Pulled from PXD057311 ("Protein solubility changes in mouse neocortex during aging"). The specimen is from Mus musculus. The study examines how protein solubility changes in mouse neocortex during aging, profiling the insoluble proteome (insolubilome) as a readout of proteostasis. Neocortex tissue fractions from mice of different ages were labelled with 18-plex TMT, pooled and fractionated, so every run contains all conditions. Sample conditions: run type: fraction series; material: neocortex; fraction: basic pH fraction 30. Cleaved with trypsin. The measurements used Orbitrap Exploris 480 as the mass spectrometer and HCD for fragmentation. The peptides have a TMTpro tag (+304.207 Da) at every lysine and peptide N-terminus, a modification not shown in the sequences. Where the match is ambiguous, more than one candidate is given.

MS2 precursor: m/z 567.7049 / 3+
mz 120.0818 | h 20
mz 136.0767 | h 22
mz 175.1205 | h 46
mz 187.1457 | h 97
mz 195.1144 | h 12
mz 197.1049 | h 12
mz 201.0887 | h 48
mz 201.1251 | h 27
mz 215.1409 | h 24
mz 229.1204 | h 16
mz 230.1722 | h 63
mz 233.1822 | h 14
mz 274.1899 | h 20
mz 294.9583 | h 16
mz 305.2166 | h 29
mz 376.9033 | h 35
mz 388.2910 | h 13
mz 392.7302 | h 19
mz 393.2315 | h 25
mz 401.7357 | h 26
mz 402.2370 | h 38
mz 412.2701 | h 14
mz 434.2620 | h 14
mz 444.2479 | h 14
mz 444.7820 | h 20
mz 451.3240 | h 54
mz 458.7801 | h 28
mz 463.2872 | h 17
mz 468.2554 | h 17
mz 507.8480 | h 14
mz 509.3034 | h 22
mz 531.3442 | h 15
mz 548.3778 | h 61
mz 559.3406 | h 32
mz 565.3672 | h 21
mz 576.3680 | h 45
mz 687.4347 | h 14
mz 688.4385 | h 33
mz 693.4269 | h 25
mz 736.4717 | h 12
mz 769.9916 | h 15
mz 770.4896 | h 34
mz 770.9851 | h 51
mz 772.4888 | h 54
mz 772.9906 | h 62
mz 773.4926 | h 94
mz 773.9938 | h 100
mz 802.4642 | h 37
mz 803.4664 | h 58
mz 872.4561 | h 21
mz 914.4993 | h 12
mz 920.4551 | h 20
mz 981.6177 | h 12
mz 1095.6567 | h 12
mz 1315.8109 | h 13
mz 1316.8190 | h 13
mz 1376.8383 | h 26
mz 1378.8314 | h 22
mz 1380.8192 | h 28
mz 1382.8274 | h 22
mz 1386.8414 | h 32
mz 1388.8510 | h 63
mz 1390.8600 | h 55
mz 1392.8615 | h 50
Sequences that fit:
- SALKQNK | 0.90
Mods: only the fixed ones
Elemental formula: C57[13C]21H136N14[15N]6O20
Calculated monoisotopic mass: 1700.0766 Da
Matched intensity: 13%
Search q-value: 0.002
Protein match: Engulfment and cell motility protein 2 (Elmo2, Q8BHL5)
Protein positions: 634-640
Observed mass: 1700.093 Da
Order not shown by the fragments: S1-A2
What each peak is:
305.2166: whole tag
451.3240: y1
463.2872: b2
548.3778: a3
565.3672: y2
576.3680: b3
693.4269: y3